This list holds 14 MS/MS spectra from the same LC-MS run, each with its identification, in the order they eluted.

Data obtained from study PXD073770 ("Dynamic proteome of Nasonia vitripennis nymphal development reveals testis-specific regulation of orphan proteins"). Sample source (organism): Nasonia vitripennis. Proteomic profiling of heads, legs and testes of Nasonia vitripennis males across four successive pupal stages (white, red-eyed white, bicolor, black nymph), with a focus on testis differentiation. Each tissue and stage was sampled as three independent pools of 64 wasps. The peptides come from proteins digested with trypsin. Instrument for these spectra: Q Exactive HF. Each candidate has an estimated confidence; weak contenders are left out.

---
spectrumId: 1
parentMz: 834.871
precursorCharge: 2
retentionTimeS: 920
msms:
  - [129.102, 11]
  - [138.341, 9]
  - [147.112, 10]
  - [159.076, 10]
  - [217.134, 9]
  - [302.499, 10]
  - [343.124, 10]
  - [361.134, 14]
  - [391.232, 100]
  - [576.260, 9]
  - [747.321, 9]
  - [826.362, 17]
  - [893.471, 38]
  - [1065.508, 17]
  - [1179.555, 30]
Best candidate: TGSDENGDGTESKPFK (confidence 90%)
Molecular formula: C68H105N19O30
Backbone bonds with an ion: 7 of 15
Marked peaks: y1-H2O 129.102 | y1 147.112 | b2 159.076 | b4-H2O 343.124 | b4 361.134 | y3 391.232 | y14-NH3++ 747.321 | precursor-NH3++ 826.362 | y8 893.471 | y10 1065.508 | y11 1179.555

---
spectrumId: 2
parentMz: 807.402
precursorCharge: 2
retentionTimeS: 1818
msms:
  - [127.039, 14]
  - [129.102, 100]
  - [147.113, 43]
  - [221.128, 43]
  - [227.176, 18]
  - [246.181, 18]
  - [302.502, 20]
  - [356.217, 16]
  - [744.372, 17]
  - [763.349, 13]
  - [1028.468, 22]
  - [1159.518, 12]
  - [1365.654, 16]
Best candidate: ILEVMHQEASNTNK (confidence 90%)
Molecular formula: C67H112N20O24S
Backbone bonds with an ion: 6 of 13
Marked peaks: y1-H2O 129.102 | y1 147.113 | b2 227.176 | b3 356.217 | y7 763.349 | y9 1028.468 | y10 1159.518

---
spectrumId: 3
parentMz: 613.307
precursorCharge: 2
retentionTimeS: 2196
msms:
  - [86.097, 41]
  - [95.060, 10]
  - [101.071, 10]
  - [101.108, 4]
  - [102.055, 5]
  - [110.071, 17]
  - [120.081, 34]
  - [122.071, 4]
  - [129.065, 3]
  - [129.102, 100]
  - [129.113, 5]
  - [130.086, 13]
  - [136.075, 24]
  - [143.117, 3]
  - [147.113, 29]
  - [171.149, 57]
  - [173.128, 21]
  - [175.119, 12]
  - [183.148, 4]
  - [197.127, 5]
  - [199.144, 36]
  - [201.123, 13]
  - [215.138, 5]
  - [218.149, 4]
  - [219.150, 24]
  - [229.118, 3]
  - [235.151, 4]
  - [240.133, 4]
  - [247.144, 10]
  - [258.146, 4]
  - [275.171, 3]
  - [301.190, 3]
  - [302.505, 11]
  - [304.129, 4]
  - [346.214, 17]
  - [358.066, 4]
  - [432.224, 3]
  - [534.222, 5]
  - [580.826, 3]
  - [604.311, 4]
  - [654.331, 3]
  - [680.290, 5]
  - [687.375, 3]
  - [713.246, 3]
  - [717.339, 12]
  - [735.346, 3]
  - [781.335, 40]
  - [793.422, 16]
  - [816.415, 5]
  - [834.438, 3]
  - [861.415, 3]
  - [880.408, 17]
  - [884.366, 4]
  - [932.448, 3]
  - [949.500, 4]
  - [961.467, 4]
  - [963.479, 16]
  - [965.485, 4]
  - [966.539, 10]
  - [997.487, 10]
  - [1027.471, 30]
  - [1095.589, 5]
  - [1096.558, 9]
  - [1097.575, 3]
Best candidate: VVFVTEQM[Oxidation]EK (confidence 90%)
Molecular formula: C54H88N12O18S
Backbone bonds with an ion: 5 of 9
Marked peaks: immonium Q 101.071 | immonium K 101.108 | immonium E 102.055 | immonium F 120.081 | y1-H2O 129.102 | y1-NH3 130.086 | y1 147.113 | a2 171.149 | b2 199.144 | y2-H2O 258.146 | b3 346.214 | y4-NH3 534.222 | precursor-H2O++ 604.311 | y5 680.290 | y6-CH4SO 717.339 | y6 781.335 | y7 880.408 | b8-H2O 932.448 | y8-CH4SO 963.479 | y8 1027.471

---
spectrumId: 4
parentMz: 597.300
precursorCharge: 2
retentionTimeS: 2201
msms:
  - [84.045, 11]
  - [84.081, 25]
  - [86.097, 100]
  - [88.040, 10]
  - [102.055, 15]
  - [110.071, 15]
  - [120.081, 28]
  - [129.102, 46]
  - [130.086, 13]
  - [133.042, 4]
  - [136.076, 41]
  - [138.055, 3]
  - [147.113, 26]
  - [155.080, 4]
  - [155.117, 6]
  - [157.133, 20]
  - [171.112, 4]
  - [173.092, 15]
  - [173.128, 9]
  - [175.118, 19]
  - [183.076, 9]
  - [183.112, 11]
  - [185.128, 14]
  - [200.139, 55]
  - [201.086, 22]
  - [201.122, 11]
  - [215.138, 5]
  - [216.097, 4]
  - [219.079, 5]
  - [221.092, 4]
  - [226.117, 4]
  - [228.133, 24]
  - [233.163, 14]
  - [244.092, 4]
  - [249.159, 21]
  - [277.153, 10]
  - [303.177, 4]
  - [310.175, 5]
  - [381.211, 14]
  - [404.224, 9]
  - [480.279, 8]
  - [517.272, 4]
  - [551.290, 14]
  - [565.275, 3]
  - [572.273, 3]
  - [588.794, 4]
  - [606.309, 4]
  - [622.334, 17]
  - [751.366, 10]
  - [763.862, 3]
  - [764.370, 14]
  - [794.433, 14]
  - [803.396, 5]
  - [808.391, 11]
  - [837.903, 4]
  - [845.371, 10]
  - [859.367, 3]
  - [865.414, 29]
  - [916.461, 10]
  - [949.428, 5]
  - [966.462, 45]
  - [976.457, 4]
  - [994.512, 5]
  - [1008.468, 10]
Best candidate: NLTNEAFTQR (confidence 99%)
Molecular formula: C50H80N16O18
Backbone bonds with an ion: 8 of 9
Marked peaks: immonium E-H2O 84.045 | immonium L/I 86.097 | immonium E 102.055 | immonium F 120.081 | y1 175.118 | a2 200.139 | internal-LT 215.138 | internal-TN 216.097 | b2 228.133 | internal-NE 244.092 | y2 303.177 | y3 404.224 | y4 551.290 | b5 572.273 | precursor-NH3++ 588.794 | y5 622.334 | y6 751.366 | y7 865.414 | y8-NH3 949.428 | y8 966.462
Likely also present: EAAENSLVAYK (2+), giving y1 147.113 | b2 201.086 | y2 310.175 | y3 381.211 | y4 480.279 | y7 794.433 | y9 994.512

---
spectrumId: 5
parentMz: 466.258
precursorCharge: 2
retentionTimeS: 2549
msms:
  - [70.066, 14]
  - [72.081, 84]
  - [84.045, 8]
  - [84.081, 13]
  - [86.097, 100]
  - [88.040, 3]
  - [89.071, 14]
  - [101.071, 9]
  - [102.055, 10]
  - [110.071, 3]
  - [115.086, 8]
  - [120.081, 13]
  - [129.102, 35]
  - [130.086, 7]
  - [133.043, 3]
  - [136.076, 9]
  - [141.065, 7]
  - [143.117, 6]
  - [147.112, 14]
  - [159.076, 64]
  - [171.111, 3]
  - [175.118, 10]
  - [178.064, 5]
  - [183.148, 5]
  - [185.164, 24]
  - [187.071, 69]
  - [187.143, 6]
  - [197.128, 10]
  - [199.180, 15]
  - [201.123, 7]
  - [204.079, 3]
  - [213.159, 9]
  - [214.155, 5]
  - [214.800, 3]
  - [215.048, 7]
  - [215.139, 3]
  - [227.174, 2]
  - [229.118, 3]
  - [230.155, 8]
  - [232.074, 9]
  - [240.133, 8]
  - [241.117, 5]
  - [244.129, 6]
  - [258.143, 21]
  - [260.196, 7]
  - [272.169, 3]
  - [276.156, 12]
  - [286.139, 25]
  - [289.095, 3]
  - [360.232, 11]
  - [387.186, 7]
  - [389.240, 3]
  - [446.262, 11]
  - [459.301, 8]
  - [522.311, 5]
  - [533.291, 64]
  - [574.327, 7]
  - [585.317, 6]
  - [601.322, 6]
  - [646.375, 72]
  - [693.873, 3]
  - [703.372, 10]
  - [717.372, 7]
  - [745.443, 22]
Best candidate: DAVISGLEK (confidence 99%)
Molecular formula: C40H70N10O15
Backbone bonds with an ion: 7 of 8
Marked peaks: immonium V 72.081 | immonium E-H2O 84.045 | immonium K-NH3 84.081 | immonium L/I 86.097 | a1 88.040 | immonium E 102.055 | y1-H2O 129.102 | y1-NH3 130.086 | internal-AV-CO 143.117 | y1 147.112 | a2 159.076 | internal-AV 171.111 | internal-VI-CO 185.164 | b2 187.071 | internal-IS 201.123 | internal-VI 213.159 | a3 258.143 | y2 276.156 | b3 286.139 | internal-SGLE 387.186 | y3 389.240 | y4 446.262 | y5 533.291 | y6 646.375 | y7 745.443

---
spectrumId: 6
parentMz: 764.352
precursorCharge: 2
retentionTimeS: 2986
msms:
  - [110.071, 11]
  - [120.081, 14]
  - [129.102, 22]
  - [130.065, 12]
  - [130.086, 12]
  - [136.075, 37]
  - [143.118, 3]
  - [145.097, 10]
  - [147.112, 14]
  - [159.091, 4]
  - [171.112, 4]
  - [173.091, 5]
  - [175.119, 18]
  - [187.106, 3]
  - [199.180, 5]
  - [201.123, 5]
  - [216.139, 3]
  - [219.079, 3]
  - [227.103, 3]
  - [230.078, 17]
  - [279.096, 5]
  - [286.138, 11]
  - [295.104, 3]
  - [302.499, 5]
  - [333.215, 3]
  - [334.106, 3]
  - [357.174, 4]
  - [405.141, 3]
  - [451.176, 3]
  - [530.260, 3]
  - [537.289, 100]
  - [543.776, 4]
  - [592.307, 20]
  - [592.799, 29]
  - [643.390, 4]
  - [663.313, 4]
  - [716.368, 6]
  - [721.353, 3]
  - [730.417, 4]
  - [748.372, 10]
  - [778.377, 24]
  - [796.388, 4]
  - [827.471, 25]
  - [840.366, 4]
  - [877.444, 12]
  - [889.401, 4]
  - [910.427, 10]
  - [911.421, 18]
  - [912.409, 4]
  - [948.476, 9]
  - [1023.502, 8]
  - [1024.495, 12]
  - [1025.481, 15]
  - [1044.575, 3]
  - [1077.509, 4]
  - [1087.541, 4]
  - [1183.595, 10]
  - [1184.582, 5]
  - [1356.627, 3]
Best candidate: TAYDEAVGSNELMK (confidence 99%)
Molecular formula: C64H102N16O25S
Backbone bonds with an ion: 7 of 13
Marked peaks: y1-H2O 129.102 | y1-NH3 130.086 | immonium Y 136.075 | a2 145.097 | y1 147.112 | b2 173.091 | internal-NEL 357.174 | b4 451.176 | y10-H2O++ 530.260 | y6 721.353 | y7 778.377 | y8 877.444 | y9 948.476 | y10 1077.509

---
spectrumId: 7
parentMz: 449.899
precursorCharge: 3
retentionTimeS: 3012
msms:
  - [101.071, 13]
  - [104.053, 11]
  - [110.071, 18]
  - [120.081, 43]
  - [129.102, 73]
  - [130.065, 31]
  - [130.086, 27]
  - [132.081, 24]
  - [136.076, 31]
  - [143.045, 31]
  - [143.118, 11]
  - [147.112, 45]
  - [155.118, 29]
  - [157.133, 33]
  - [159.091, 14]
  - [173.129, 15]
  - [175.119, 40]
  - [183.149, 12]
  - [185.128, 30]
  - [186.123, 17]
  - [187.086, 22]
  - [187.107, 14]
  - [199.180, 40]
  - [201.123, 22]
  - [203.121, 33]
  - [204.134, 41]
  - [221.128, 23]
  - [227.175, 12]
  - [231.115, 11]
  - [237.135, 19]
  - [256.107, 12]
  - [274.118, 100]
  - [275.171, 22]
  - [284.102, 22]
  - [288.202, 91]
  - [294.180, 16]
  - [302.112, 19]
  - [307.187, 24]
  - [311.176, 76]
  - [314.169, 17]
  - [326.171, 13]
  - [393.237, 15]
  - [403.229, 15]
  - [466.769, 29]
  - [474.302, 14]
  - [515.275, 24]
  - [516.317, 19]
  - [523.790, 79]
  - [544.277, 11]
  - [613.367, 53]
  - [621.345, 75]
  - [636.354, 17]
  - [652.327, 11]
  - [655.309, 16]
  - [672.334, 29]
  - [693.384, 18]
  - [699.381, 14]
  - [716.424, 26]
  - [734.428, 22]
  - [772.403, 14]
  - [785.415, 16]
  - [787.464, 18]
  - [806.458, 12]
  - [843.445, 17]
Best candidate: DWNSFRPAVAGK (confidence 90%)
Molecular formula: C61H90N18O17
Backbone bonds with an ion: 5 of 11
Marked peaks: immonium F 120.081 | y1-H2O 129.102 | y1-NH3 130.086 | y1 147.112 | immonium W 159.091 | y2-H2O 186.123 | y2-NH3 187.107 | y2 204.134 | a2 274.118 | y3 275.171 | b2-H2O 284.102 | b2 302.112 | y9++ 466.769 | y10-NH3++ 515.275 | y10++ 523.790

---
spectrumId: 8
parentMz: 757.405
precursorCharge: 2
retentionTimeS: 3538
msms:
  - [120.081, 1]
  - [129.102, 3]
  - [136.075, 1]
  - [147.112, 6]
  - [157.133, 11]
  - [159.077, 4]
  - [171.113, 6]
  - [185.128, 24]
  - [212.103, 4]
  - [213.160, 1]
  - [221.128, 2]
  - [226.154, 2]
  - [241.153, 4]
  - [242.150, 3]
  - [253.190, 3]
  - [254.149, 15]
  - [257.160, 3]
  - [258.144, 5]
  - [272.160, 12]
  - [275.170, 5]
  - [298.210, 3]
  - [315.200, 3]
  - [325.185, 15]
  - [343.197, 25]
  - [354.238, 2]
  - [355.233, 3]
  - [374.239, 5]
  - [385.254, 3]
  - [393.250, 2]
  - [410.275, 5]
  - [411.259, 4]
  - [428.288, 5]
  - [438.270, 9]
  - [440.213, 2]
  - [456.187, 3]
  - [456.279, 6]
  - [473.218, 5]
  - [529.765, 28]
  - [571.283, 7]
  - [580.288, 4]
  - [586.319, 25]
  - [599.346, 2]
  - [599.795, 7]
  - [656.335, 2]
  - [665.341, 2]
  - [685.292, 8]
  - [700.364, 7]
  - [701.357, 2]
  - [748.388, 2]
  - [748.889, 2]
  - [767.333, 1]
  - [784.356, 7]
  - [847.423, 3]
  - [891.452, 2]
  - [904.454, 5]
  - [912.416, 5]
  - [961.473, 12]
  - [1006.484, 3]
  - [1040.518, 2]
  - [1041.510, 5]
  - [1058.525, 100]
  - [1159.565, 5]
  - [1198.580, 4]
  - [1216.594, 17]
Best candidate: LAIGTPGGFNPDVQK (confidence 99%)
Molecular formula: C68H108N18O21
Backbone bonds with an ion: 12 of 14
Marked peaks: immonium F 120.081 | y1-H2O 129.102 | y1 147.112 | a2 157.133 | internal-GT 159.077 | internal-IG 171.113 | b2 185.128 | internal-NP 212.103 | internal-AIG 242.150 | internal-IGT-H2O 254.149 | y2-H2O 257.160 | y2-NH3 258.144 | internal-IGT 272.160 | y2 275.170 | b3 298.210 | internal-AIGT 343.197 | b4 355.233 | y3 374.239 | a5 428.288 | b5-H2O 438.270 | internal-PDVQ 440.213 | b5 456.279 | y10++ 529.765 | y11-H2O++ 571.283 | y11++ 580.288 | y5 586.319 | y12-H2O++ 599.795 | y13-H2O++ 656.335 | y13++ 665.341 | y6 700.364 | precursor-H2O++ 748.388 | precursor-NH3++ 748.889 | y7 847.423 | y8 904.454 | y9 961.473 | y10-H2O 1040.518 | y10-NH3 1041.510 | y10 1058.525 | y11 1159.565 | y12-H2O 1198.580 | y12 1216.594
Likely also present: TFNM[Oxidation]DEYVDLPR (2+), giving y3 385.254 | y5 599.346 | y7 891.452 | y8 1006.484

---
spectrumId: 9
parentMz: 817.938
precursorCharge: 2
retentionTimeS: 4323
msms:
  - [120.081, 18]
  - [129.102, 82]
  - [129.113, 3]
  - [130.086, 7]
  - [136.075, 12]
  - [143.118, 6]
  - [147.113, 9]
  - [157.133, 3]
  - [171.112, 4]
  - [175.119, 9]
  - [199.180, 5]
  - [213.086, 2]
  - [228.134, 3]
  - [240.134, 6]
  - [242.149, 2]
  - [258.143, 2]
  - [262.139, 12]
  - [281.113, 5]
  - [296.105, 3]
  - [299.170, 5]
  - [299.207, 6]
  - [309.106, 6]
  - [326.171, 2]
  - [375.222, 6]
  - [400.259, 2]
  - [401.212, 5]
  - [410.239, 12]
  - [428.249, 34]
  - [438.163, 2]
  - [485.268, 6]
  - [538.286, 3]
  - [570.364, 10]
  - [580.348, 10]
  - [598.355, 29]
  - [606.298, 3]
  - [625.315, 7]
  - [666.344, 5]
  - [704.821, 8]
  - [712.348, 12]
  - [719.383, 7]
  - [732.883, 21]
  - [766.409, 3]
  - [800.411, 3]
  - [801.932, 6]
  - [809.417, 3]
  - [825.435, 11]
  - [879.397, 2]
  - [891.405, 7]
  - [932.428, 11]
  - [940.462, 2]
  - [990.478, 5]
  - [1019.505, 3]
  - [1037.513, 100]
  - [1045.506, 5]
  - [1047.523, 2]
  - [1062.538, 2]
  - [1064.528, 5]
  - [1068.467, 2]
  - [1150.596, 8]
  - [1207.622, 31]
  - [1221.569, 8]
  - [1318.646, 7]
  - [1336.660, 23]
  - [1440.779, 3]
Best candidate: GLKEGLPDLSSYLDK (confidence 99%)
Molecular formula: C73H119N17O25
Backbone bonds with an ion: 13 of 14
Marked peaks: y1-H2O 129.102 | y1-NH3 130.086 | immonium Y 136.075 | a2 143.118 | y1 147.113 | b2 171.112 | internal-PD 213.086 | internal-KE-H2O 240.134 | internal-KE 258.143 | y2 262.139 | b3 299.207 | internal-LPD 326.171 | y3 375.222 | b4-H2O 410.239 | b4 428.249 | b5 485.268 | y4 538.286 | a6 570.364 | b6-H2O 580.348 | b6 598.355 | y5 625.315 | y6 712.348 | y13++ 732.883 | precursor-NH3++ 809.417 | y7 825.435 | y8 940.462 | y9-H2O 1019.505 | y9 1037.513 | y10 1150.596 | y11 1207.622 | y12-H2O 1318.646 | y12 1336.660
Likely also present: GALSAITKPTPISAVLGQC[Carbamidomethyl]SVPER (3+), giving y1 175.119 | b3 242.149 | y3 401.212 | y8 932.428 | y9 1045.506

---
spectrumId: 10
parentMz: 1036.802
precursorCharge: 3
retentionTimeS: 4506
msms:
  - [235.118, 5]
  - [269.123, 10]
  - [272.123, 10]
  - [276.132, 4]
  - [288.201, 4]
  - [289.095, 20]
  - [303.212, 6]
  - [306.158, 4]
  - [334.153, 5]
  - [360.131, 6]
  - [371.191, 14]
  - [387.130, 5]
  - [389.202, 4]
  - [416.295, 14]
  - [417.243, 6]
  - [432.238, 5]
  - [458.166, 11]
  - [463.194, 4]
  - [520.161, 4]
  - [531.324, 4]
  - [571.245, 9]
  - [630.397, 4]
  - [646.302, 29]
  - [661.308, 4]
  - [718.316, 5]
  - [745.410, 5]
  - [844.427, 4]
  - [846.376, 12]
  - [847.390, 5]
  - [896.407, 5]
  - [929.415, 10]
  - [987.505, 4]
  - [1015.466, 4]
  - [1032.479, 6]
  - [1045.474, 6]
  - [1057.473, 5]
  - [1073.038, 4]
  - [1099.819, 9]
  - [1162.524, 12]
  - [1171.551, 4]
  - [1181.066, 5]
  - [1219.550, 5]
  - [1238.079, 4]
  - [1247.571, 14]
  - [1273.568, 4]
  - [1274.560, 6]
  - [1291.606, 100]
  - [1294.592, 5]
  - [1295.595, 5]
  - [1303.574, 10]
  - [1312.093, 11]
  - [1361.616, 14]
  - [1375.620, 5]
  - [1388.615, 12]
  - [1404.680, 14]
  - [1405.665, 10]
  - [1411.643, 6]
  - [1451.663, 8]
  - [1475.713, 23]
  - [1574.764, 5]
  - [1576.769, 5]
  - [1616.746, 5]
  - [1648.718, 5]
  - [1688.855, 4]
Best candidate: GAC[Carbamidomethyl]AC[Carbamidomethyl]DNDTGDGAGVLVAIPHQYYADELR (confidence 90%)
Molecular formula: C130H198N38O47S2
Backbone bonds with an ion: 8 of 28
Marked peaks: y2 288.201 | b3 289.095 | b4 360.131 | y3 417.243 | b5 520.161 | y10++ 646.302 | y10-NH3 1274.560 | y10 1291.606 | y11 1404.680 | y12 1475.713

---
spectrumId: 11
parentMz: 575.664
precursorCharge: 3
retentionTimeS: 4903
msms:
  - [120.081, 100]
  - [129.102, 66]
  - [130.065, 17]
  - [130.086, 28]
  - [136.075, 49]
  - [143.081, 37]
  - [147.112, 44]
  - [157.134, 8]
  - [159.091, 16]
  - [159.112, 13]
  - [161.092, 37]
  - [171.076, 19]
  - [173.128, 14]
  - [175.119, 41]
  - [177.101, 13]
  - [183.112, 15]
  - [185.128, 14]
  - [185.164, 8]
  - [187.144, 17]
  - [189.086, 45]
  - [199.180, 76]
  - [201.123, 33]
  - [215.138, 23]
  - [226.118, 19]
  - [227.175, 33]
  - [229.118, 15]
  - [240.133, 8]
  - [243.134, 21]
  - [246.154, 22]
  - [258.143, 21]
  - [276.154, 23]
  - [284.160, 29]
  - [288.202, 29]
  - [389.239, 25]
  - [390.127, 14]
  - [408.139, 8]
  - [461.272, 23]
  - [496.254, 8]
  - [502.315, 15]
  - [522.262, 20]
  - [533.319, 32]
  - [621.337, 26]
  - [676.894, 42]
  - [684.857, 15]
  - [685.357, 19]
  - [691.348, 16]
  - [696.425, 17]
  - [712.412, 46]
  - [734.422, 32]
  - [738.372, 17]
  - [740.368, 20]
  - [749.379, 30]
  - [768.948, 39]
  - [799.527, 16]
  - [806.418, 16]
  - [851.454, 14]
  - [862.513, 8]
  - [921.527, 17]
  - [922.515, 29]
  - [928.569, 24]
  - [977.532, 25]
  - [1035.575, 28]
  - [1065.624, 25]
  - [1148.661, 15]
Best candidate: STLASSIHEIAIIIEK (confidence 99%)
Molecular formula: C77H133N19O25
Backbone bonds with an ion: 10 of 15
Marked peaks: y1-H2O 129.102 | y1-NH3 130.086 | y1 147.112 | a2 161.092 | b2-H2O 171.076 | b2 189.086 | y2-H2O 258.143 | y2 276.154 | b3-H2O 284.160 | y3 389.239 | y4 502.315 | y9++ 533.319 | y12++ 676.894 | y13++ 712.412 | y14++ 768.948 | y7 799.527 | y8 928.569 | y9 1065.624
Likely also present: LLEYDIDKLVFEAR (3+), giving y1 175.119 | b2 227.175 | y2 246.154 | y4 522.262 | y5 621.337 | y6 734.422 | y7 862.513 | y8 977.532

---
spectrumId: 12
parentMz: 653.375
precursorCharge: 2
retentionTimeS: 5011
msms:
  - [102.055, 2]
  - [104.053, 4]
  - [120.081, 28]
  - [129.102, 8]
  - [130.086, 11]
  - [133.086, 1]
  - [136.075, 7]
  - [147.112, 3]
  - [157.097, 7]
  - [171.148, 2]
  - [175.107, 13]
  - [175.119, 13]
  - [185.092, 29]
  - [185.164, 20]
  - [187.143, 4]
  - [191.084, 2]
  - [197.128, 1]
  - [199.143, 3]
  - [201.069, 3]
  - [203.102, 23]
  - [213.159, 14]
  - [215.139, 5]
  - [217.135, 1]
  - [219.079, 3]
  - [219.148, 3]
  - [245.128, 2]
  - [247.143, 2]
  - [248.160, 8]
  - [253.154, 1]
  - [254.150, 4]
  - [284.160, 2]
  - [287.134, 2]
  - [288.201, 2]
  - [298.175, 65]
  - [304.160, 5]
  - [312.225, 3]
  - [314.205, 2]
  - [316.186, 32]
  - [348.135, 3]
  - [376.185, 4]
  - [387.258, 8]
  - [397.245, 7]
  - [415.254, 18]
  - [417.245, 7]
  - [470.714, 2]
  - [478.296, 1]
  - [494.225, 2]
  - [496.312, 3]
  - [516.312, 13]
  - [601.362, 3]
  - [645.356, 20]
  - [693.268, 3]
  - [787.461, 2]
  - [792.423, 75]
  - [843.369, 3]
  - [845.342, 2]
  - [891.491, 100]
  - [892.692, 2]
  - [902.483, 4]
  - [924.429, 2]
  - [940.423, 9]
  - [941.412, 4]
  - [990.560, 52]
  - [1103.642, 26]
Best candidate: TTLVVFEVLER (confidence 99%)
Molecular formula: C60H100N14O18
Backbone bonds with an ion: 9 of 10
Marked peaks: immonium E 102.055 | immonium F 120.081 | internal-VV-CO 171.148 | a2 175.107 | y1 175.119 | b2-H2O 185.092 | internal-LV-CO 185.164 | internal-TL-CO 187.143 | internal-TL-H2O 197.128 | internal-VV 199.143 | b2 203.102 | internal-LV 213.159 | internal-TL 215.139 | internal-VF-CO 219.148 | internal-VF 247.143 | y2-NH3 287.134 | b3-H2O 298.175 | y2 304.160 | internal-LVV 312.225 | internal-TLV 314.205 | b3 316.186 | internal-VFE 376.185 | a4 387.258 | b4-H2O 397.245 | b4 415.254 | y3 417.245 | b5-H2O 496.312 | y4 516.312 | y5 645.356 | y6 792.423 | y7 891.491 | y8 990.560 | y9 1103.642

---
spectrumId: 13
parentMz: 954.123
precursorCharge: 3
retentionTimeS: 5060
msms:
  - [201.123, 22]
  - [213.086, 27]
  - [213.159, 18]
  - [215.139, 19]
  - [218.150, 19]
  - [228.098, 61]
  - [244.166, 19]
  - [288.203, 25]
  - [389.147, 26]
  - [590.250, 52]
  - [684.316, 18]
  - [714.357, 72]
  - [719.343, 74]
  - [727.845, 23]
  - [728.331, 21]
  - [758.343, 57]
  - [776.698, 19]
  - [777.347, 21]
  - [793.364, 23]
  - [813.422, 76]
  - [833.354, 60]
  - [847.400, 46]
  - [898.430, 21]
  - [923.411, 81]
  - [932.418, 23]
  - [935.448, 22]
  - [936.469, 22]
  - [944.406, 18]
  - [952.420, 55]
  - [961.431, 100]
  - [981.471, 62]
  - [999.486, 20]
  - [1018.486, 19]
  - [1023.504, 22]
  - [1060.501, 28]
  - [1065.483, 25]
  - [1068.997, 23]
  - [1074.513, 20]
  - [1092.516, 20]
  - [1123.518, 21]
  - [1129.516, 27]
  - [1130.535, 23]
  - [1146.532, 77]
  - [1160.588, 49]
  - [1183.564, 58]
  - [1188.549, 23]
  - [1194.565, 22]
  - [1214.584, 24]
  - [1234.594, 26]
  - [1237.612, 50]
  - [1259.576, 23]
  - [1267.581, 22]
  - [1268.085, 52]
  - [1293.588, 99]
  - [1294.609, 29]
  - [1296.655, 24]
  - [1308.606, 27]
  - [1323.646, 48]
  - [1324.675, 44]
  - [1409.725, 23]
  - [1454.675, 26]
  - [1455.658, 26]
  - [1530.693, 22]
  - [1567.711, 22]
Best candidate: SSAFGDLFRPDNFIFGQNGASNNWAK (confidence 90%)
Molecular formula: C129H182N36O39
Backbone bonds with an ion: 10 of 25
Marked peaks: y2-NH3 201.123 | y2 218.150 | b3-H2O 228.098 | y6 719.343 | b13++ 727.845 | y8 847.400 | y9-NH3 944.406 | y9 961.431 | b9 981.471 | y18++ 1018.486 | b10-H2O 1060.501 | y11-NH3 1129.516 | y11 1146.532 | y22++ 1234.594 | y12 1293.588 | b13 1454.675

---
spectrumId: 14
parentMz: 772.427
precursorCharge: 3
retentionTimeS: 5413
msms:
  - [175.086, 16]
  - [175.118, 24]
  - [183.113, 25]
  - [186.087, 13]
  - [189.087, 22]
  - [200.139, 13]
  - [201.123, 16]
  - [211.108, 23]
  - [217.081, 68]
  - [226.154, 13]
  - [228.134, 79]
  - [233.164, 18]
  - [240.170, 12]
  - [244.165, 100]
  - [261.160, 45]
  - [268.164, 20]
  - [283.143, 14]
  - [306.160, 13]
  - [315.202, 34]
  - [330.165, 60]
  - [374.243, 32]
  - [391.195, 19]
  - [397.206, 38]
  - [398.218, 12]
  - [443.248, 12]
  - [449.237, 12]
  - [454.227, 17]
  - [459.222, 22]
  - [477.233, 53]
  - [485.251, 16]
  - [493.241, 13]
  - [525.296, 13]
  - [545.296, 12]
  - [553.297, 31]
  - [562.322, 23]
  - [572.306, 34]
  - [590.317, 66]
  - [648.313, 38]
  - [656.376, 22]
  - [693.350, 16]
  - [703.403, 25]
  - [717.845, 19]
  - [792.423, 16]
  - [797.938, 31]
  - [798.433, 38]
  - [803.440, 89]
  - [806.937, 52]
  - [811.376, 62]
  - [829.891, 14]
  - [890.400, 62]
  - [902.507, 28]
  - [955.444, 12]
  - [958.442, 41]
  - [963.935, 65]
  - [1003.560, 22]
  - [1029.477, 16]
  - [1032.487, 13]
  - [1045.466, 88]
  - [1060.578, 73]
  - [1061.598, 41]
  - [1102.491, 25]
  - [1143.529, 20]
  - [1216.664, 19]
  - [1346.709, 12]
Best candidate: SEIFLIPGIEGVGTVFNNLAPK (confidence 99%)
Molecular formula: C108H171N25O31
Backbone bonds with an ion: 13 of 21
Marked peaks: internal-TV-H2O 183.113 | a2 189.087 | internal-NL-CO 200.139 | internal-TV 201.123 | b2 217.081 | y2-H2O 226.154 | internal-NL 228.134 | internal-IF-CO 233.164 | y2 244.165 | internal-IF 261.160 | internal-IPG 268.164 | y3 315.202 | b3 330.165 | internal-IFL 374.243 | internal-PGIE 397.206 | y8-NH3++ 443.248 | a4 449.237 | internal-PGIEG 454.227 | b4-H2O 459.222 | b4 477.233 | internal-PGIEGV 553.297 | a5 562.322 | b5-H2O 572.306 | b5 590.317 | y6 656.376 | b6 703.403 | y16-H2O++ 797.938 | y16-H2O++ isotope 798.433 | y7 803.440 | y16++ 806.937 | y8 902.507 | y9 1003.560 | y10 1060.578 | y12 1216.664